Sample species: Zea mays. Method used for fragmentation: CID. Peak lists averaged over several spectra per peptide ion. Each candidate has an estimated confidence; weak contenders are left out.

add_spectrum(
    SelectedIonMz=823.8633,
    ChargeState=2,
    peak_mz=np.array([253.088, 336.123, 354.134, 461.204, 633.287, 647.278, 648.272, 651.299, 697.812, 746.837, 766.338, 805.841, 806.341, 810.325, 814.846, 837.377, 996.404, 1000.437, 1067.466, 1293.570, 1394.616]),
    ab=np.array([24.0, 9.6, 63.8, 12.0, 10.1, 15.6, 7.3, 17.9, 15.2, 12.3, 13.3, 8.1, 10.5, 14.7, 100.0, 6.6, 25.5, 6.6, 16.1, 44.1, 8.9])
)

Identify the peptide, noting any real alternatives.
DHTPTVWYADNGDR, probability 0.99

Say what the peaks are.
y4	461.204
y7	810.325
y8	996.404
y11	1293.570
y12	1394.616
y12(2+)	697.812
y13(2+)	766.338
b2	253.088
b3	354.134
b6	651.299
b7	837.377
b8	1000.437
b3-H2O	336.123
b6-H2O	633.287
precursor-H2O(2+)	814.846

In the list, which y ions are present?
y4, y7, y8, y11, y12 and y13.